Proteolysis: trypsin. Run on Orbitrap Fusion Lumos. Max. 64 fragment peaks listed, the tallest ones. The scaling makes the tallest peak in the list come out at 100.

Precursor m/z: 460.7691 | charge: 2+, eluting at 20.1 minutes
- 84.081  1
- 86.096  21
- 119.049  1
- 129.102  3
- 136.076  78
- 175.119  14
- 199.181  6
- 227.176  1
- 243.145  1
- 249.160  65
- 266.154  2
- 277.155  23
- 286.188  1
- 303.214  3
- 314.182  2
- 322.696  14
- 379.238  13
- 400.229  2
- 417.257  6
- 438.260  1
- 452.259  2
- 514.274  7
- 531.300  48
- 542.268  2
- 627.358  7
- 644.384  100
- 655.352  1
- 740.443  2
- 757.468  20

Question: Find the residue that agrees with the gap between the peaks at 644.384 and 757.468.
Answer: The interval measures 113.084 and matches leucine or isoleucine (L/I), residue mass 113.084.

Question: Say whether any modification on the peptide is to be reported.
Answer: No modifications to list.

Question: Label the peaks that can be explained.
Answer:
- 175.119: y1 +R
- 303.214: y2 +K
- 417.257: y3 +N
- 531.300: y4 +N
- 266.154: y4^2+
- 644.384: y5 +I
- 322.696: y5^2+
- 757.468: y6 +L
- 379.238: y6^2+
- 277.155: b2 +YL
- 286.188: y2-17
- 400.229: y3-17
- 514.274: y4-17
- 627.358: y5-17
- 314.182: y5-17^2+
- 740.443: y6-17
- 249.160: a2
- 452.259: prec-17^2+
- 199.181: internal-LI-28
- 227.176: internal-LI
- 243.145: internal-NK
- 84.081: Imm-K-17
- 86.096: Imm-L/I
- 136.076: Imm-Y

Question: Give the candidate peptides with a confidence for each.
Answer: YLINNKR
Conf.: 99%